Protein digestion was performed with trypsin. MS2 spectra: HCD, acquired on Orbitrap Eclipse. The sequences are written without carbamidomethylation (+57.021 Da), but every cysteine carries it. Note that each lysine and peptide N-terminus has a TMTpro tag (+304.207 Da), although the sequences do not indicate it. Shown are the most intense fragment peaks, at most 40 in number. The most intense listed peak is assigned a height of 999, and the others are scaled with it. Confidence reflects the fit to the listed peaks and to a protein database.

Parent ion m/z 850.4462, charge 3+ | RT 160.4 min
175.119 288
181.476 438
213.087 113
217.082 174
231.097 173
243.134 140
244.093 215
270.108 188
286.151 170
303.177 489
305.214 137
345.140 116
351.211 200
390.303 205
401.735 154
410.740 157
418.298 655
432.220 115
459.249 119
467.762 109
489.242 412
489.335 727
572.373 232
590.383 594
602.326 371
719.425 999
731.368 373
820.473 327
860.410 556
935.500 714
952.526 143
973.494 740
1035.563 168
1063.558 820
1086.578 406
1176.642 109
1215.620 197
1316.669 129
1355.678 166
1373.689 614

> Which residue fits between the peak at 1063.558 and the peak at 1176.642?
The match is leucine or isoleucine (L/I): gap 113.084, residue mass 113.084.

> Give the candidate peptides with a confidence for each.
IATETDQIGTEIIEELGEQR, 99%

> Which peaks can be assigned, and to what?
175.119 y1+, 303.177 y2+, 432.220 y3+, 489.242 y4+, 602.326 y5+, 731.368 y6+, 860.410 y7+, 973.494 y8+, 1086.578 y9+, 1215.620 y10+, 1316.669 y11+, 1373.689 y12+, 418.298 b1+, 489.335 b2+, 590.383 b3+, 719.425 b4+, 820.473 b5+, 935.500 b6+, 1063.558 b7+, 1176.642 b8+, 286.151 y2-NH3+, 1355.678 y12-H2O+, 572.373 b3-H2O+, 390.303 a1+, 1035.563 a7+, 213.087 internal TE-H2O, 217.082 internal TD, 231.097 internal TE, 243.134 internal EI, 244.093 internal DQ, 345.140 internal TDQ, 305.214 cleaved tag

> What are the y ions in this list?
y1, y2, y3, y4, y5, y6, y7, y8, y9, y10, y11 and y12.

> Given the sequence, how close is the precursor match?
With a calculated m/z of 850.4470, the error comes to -1.0 ppm.

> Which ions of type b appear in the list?
b1, b2, b3, b4, b5, b6, b7 and b8.